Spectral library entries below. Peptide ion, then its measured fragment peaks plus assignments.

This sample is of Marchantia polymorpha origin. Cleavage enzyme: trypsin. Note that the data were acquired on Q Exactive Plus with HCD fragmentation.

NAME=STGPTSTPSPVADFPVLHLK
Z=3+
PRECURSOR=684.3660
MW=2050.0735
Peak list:
101.0710[101];
102.0551[158];
110.0712[105] immonium H;
116.0707[131];
120.0807[1000] immonium F;
129.1020[238] y1-H2O;
136.0751[210];
143.1173[123];
147.1120[146] y1;
157.1333[372];
159.0911[384];
161.0915[167] a2;
169.1328[209];
171.0754[110] b2-H2O;
171.1122[214];
175.1187[262];
185.1279[284];
185.1640[152];
189.0861[168] b2;
197.1278[168];
199.1071[100];
201.0866[133];
201.1229[113];
202.0820[111];
210.0239[108];
228.1333[105];
260.1951[114] y2;
263.1010[108];
272.1715[501];
331.1404[186];
353.7323[313] y6++;
355.0692[181];
359.0274[202];
383.1907[154] internal TPSP;
385.2541[158];
397.2544[177] y3;
402.1723[138];
410.0857[113];
427.2659[133] y7++;
429.0860[275];
489.2777[310];
555.3592[291];
567.2753[123] internal PSPVAD;
588.8222[322];
617.3366[114];
618.3539[286] y11++;
706.4584[647] y6;
710.4016[242] y13++;
798.3611[139] b9-H2O;
833.4067[112];
853.5283[224] y7;
854.5115[647];
855.5038[140];
857.5608[104];
871.5332[103];
968.5549[215] y8;
980.4736[103];
983.5493[225];
1039.5913[309] y9;
1040.5776[141];
1070.5808[264];
1184.6072[143];
1235.7012[118] y11;
1419.7863[118] y13
$$$$
How sure: 99%

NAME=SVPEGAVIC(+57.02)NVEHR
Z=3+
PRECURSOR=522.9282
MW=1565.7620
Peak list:
102.0552[32] immonium E;
114.0910[61];
133.0429[142] immonium C(cam);
143.1174[51] internal AV-CO;
159.1124[1000] a2;
171.1123[126] internal AV;
173.1282[87];
175.1186[222] y1;
187.1073[323] b2;
189.0863[36];
199.1069[200] internal PE-CO;
201.1226[66];
215.1384[71];
217.0813[41];
227.1018[159] internal PE;
228.1333[62] internal GAV;
243.1328[106];
246.1554[41];
258.1082[32] internal EGA;
258.1441[39];
282.1802[130];
284.1231[86] internal PEG;
312.1775[150] y2;
327.1649[56];
330.1643[33];
345.2230[96];
355.1600[192] internal PEGA;
374.2144[79];
407.6849[58] y6++;
426.2340[88];
429.2372[47];
441.2189[221] y3;
454.2281[292] internal PEGAV;
455.2223[92] y7-H2O++;
457.2369[38];
458.3062[67];
460.8931[271] y12+++;
464.2229[69] y7++;
473.2802[103];
513.7720[72];
529.3450[123];
540.2857[78] y4;
544.3176[211];
567.3110[110] internal PEGAVI;
577.7898[207] y10++;
615.3562[446];
642.3109[118] y11++;
654.3314[204] y5;
658.3873[143];
682.3220[32] y12-NH3++;
690.8372[297] y12++;
744.3986[367];
787.4252[78];
797.3315[44] y6-NH3;
814.3600[292] y6;
857.4819[131];
874.4631[151];
913.4678[43];
927.4431[225] y7;
931.4821[372];
944.5133[111];
1026.5078[100] y8;
1154.5697[122] y10;
1283.6016[35] y11
$$$$
How sure: 99%

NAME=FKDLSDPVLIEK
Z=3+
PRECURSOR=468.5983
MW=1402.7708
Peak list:
110.0714[57];
116.0705[119];
120.0807[486] immonium F;
129.1020[381] y1-H2O;
130.0861[115] y1-NH3;
147.1125[266] y1;
157.0606[74];
169.1329[170];
173.1278[121];
175.0712[97];
175.1186[48];
176.1063[74];
185.1645[1000];
197.1277[119];
199.1616[47];
199.1800[880];
201.1228[156];
203.0646[99];
213.1592[583];
221.1281[104];
227.1748[425];
229.1181[56];
240.1343[48];
244.1649[206];
248.1600[60];
258.1446[193] y2-H2O;
276.1521[210] y2;
310.2119[143] internal PVL;
326.2415[81] internal VLI;
344.6673[47] b6-H2O++;
349.7254[269] y6++;
381.1789[97];
385.2077[50];
389.2386[165] y3;
391.1959[61] b3;
395.2299[107];
438.6953[61];
482.2114[96];
482.7122[104];
502.3219[489] y4;
504.2773[51] b4;
514.2033[54];
532.2827[55];
538.7521[66];
539.2521[84];
559.2673[75];
569.1930[59];
589.3070[144];
591.3118[71] b5;
601.3903[151] y5;
670.3135[52];
689.3995[60];
698.4435[250] y6;
704.3315[75];
706.3374[264] b6;
716.2597[72];
761.3540[242];
790.4421[48];
876.3905[137];
877.3799[104];
945.4000[88];
963.4134[439];
1076.4969[66];
1077.4948[72]
$$$$
How sure: 99%

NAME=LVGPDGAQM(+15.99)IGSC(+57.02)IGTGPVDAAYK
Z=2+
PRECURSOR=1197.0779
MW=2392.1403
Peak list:
129.1019[73] y1-H2O;
130.0859[62] y1-NH3;
136.0754[65] immonium Y;
147.1126[142] y1;
185.1644[134] a2;
213.1592[88] b2;
270.1078[234] internal GPD;
310.1747[404] y2;
341.1448[62] internal PDGA;
369.1739[111] internal VGPD;
381.2121[249] y3;
398.1654[77];
452.2498[451] y4;
482.2616[153] b5;
511.2515[74];
526.2241[149];
567.2762[306] y5;
582.3203[80] a7;
592.3032[74] b7-H2O;
610.3190[139] b7;
722.3446[83];
738.3708[128] b8;
763.3936[200] y7;
786.3448[169];
820.4173[420] y8;
885.4142[176] b9;
921.4615[178] y9;
934.4797[66];
956.4375[59] y19++;
960.4670[68] y10-H2O;
978.4860[795] y10;
980.4785[87] b10-H2O;
998.4960[275] b10;
1030.4789[84];
1050.4811[71];
1055.4980[82] b11;
1058.9993[315] y22-CH4SO++;
1059.9850[73];
1062.4878[308] y21++;
1081.9923[167] y22-H2O++;
1090.9996[932] y22++;
1140.5193[72] y23++;
1142.5396[58] b12;
1156.5493[84];
1165.0814[203] parent-CH4SO++;
1188.0632[135] parent-H2O++;
1188.5477[85] parent-NH3++;
1203.5045[81];
1251.5905[193] y12;
1338.6356[216] y13;
1339.6174[93];
1380.6299[106];
1395.6527[1000] y14;
1397.6342[83] b14-H2O;
1415.6604[128] b14;
1508.7296[274] y15;
1591.7561[92];
1655.7792[201] y16;
1656.7588[106];
1719.7944[60];
1766.7815[82] y17-NH3;
1783.7902[83];
1911.8599[70] y19;
1912.8282[61]
$$$$
How sure: 99%

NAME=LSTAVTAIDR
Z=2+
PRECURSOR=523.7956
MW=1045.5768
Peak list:
101.0711[50];
129.1022[304];
130.0864[93];
136.0756[258];
143.1178[32];
145.0972[86];
147.1126[456];
155.0812[57];
155.1176[60];
171.0762[35];
171.1125[27];
172.1078[41];
173.0920[135];
173.1283[187] a2;
175.1188[207] y1;
183.1124[74] b2-H2O;
189.0871[26];
197.1282[27];
200.1025[36];
201.1230[172] b2;
207.1121[33];
224.1031[33];
235.1437[224];
236.1468[245];
242.1137[46] internal STA-H2O;
242.1858[103];
254.1498[105] internal TAV-H2O;
257.1234[33];
260.1252[44] internal STA;
260.1965[1000];
263.1385[618];
264.1419[698];
266.1501[50];
272.1590[51] internal TAV;
273.1188[31] y2-NH3;
284.1602[167] b3-H2O;
290.1460[40] y2;
302.1717[30] b3;
331.1994[28];
337.1888[26];
337.6949[28] y6++;
355.1972[105] b4-H2O;
359.1909[39] internal STAV;
359.2636[49];
360.2673[95];
373.2078[51] b4;
376.2233[42];
377.2265[117];
403.2300[78] y3;
414.7307[186] y8-H2O++;
449.2426[44];
473.7613[43];
474.2663[203] y4;
531.2856[26];
575.3141[758] y5;
601.3277[33];
674.3813[513] y6;
677.3559[47];
745.4191[314] y7;
846.4668[309] y8;
882.4410[31];
897.4727[51];
933.4987[241] y9;
943.4839[26]
$$$$
How sure: 99%

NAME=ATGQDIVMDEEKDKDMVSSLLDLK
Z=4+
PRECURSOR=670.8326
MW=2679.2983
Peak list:
100.0761[586];
101.0714[148] immonium Q;
104.0531[248] immonium M;
110.0601[189];
120.0809[204];
127.0864[273];
129.0656[130];
129.1023[343] y1-H2O;
130.0650[112];
130.0862[151] y1-NH3;
136.0756[225];
145.0970[1000] a2;
147.1127[396] y1;
155.0811[174] b2-H2O;
159.0762[136] internal TG;
169.0604[270];
170.0601[118];
173.0919[864] b2;
186.0871[420] internal GQ;
187.1437[358];
201.1231[345] internal SL;
203.1201[121];
212.1029[177] b3-H2O;
215.1380[110];
229.1167[247] internal DI;
244.1289[178] internal KD;
260.1965[902] y2;
272.1234[218];
284.0869[186];
294.1816[108];
301.1136[662] internal GQD;
328.1874[132] internal DIV;
329.1904[150];
359.1566[108] internal DKD;
375.2241[191] y3;
386.2025[142];
414.1966[136] internal GQDI;
419.2282[126];
476.2619[139];
480.2626[181];
488.3063[173] y4;
568.3293[116];
688.4244[169] y6;
699.0135[158] y18+++;
764.4449[668];
775.0505[170] y20+++;
775.4645[629];
831.0658[108];
836.4271[382];
836.7496[121] y22+++;
837.4370[405];
850.4440[129];
874.5264[189] y8;
875.4336[130];
918.4218[112];
932.9623[326] y16++;
983.4969[229];
998.4832[754] y17++;
1048.0186[653] y18++;
1070.5284[592];
1090.4729[112];
1104.5530[132] y19++;
1162.0710[295] y20++;
1221.5177[113]
$$$$
How sure: 99%